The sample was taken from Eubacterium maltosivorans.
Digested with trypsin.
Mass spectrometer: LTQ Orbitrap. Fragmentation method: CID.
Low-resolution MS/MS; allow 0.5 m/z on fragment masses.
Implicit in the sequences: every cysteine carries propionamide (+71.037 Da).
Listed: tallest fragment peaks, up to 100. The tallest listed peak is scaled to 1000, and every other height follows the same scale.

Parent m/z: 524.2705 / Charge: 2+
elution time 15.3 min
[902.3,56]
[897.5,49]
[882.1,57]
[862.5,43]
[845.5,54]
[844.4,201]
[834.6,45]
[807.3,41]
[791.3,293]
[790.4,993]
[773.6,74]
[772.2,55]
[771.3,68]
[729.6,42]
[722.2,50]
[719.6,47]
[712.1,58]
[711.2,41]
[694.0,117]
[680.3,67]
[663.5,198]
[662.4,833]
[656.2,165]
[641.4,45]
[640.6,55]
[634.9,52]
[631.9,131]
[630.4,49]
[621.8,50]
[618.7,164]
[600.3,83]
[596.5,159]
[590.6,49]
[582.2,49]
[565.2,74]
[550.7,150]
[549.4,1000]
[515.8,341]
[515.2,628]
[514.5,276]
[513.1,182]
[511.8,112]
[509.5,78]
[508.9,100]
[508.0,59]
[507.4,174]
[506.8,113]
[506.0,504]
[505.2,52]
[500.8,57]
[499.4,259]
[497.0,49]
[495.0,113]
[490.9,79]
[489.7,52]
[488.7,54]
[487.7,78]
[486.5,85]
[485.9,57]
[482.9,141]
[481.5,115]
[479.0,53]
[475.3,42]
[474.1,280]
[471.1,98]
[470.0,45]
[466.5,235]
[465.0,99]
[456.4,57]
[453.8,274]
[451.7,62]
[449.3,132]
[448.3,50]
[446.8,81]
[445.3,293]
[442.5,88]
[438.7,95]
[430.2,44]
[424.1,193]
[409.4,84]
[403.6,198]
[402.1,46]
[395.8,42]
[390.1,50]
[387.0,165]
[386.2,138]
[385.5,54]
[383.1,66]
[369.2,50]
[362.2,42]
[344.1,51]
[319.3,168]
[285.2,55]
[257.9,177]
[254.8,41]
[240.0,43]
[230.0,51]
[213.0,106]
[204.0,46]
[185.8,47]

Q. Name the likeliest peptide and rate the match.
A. TGVQITEDGK, 99%

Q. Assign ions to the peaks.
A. 204.0 [y2], 319.3 [y3], 369.2 [b4-NH3], 386.2 [b4], 430.2 [y4-H2O], 445.3 [y8++], 448.3 [y4], 499.4 [b5], 515.2 [prec-H2O++], 549.4 [y5], 600.3 [b6], 662.4 [y6], 663.5 [y6 13C], 790.4 [y7], 791.3 [y7 13C], 844.4 [b8], 845.5 [b8 13C]

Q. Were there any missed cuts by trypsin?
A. None were missed.

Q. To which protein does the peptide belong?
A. Large ribosomal subunit protein uL24 (rplX, A0A4P9C847), residues 85 to 94.

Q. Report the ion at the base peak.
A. m/z 549.4 is assigned as y5, that is, the last 5 residues (TEDGK), charge 1+.